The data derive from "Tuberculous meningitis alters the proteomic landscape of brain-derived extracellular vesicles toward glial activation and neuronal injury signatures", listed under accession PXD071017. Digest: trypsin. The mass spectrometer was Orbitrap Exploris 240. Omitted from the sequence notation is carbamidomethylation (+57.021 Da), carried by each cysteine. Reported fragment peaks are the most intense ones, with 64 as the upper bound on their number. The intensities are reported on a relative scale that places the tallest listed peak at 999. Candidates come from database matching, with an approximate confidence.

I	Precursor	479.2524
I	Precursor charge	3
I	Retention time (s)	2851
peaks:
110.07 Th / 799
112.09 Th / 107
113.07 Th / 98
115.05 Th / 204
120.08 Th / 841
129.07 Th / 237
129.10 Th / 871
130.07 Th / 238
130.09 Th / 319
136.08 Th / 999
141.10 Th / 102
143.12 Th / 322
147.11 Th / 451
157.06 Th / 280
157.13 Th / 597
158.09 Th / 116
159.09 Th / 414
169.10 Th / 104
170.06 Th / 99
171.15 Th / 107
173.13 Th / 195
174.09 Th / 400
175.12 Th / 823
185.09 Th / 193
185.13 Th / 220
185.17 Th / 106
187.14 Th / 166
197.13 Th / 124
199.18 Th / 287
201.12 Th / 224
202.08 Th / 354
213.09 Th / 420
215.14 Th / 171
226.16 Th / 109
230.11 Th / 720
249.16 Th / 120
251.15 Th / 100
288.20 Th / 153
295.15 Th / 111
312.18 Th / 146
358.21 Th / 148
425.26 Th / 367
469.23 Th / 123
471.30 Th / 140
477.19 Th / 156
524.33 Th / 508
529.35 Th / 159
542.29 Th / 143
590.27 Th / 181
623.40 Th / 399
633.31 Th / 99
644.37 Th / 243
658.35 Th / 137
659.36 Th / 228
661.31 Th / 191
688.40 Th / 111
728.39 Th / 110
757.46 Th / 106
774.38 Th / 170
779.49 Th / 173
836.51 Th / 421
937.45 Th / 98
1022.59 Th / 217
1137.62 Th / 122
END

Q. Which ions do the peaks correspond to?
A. 175.12 is y1 +R, 312.18 is y2 +H, 425.26 is y3 +L, 524.33 is y4 +V, 623.40 is y5 +V, 779.49 is y7 +GV, 836.51 is y8 +G, 1022.59 is y9 +W, 1137.62 is y10 +D, 202.08 is b2 +NS, 158.09 is y1-NH3, 295.15 is y2-NH3, 174.09 is a2, 110.07 is imm H, 112.09 is imm R-NH3, 159.09 is imm W

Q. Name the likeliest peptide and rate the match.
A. NSPDWGGVVVLHR
Conf.: 0.99

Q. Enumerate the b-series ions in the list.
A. b2.